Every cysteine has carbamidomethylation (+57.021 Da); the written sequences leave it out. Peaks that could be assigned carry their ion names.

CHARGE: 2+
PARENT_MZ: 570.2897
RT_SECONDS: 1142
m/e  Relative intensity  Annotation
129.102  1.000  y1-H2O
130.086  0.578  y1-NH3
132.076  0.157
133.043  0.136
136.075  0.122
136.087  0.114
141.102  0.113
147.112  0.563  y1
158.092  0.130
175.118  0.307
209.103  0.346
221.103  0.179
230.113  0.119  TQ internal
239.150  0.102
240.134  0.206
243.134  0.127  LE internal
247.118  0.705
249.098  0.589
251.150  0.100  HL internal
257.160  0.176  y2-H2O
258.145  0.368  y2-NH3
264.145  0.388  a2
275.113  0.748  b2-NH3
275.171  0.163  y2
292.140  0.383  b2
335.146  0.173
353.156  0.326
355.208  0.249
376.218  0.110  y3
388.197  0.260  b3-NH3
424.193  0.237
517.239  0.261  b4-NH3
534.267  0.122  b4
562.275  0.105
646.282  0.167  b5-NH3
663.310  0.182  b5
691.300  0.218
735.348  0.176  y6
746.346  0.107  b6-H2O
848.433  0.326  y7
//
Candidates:
* (+26.02)-QHLEETTQK: likely
Observed mass: 1138.565 Da

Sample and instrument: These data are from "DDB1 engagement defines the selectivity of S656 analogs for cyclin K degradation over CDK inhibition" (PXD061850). The biological material was derived from Homo sapiens. Proteolysis was carried out with trypsin. These are HCD spectra acquired on Q Exactive HF.